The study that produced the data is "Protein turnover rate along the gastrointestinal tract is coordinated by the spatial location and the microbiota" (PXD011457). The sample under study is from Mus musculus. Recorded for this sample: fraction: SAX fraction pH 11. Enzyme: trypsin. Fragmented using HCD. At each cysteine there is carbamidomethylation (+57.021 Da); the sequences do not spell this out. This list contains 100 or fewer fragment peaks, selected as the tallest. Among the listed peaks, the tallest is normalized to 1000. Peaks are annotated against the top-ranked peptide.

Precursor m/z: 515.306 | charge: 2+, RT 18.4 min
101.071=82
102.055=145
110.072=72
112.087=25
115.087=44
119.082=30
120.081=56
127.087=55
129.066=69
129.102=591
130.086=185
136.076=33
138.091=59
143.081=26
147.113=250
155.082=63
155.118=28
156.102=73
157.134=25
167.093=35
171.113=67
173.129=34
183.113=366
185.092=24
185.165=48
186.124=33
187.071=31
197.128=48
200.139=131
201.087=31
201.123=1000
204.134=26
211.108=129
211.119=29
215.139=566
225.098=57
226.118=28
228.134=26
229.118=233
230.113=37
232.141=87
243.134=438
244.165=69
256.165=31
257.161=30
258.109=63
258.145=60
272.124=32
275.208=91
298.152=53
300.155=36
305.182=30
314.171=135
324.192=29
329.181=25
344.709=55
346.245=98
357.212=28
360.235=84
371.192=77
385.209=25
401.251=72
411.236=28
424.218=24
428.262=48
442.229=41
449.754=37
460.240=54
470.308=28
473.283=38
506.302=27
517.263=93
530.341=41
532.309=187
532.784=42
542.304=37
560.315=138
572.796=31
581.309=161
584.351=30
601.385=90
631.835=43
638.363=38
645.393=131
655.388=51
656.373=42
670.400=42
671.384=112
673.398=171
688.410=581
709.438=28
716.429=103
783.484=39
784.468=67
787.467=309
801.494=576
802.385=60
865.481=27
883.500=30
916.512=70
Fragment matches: y1 +K 147.113 | y4 +RVQ 530.341 | y6 +SA 688.410 | y6(2+) 344.709 | y7 +L 801.494 | y7(2+) 401.251 | b2 +EV 229.118 | b6 656.373 | b8 +VQ 883.500 | y1-18 129.102 | y1-17 130.086 | y2-17 258.145 | y3-17 357.212 | y4-17(2+) 257.161 | y5-17 584.351 | y6-18 670.400 | y6-17 671.384 | y7-18 783.484 | y7-17 784.468 | b2-18 211.108 | b3-18 324.192 | b6-18 638.363 | b8-18 865.481 | a1 102.055 | a2 201.123 | precursor-18(2+) 506.302 | LSAR internal 428.262 | imm(Q) 101.071 | imm(R-17) 112.087
Rank 1: EVLSARVQK
Estimated probability: 99%
Chemical formula: C44H80N14O14; Share of listed intensity explained: 45%; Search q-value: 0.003; Source protein: Mitofusin-2 (Mfn2, Q80U63); Organism: Mus musculus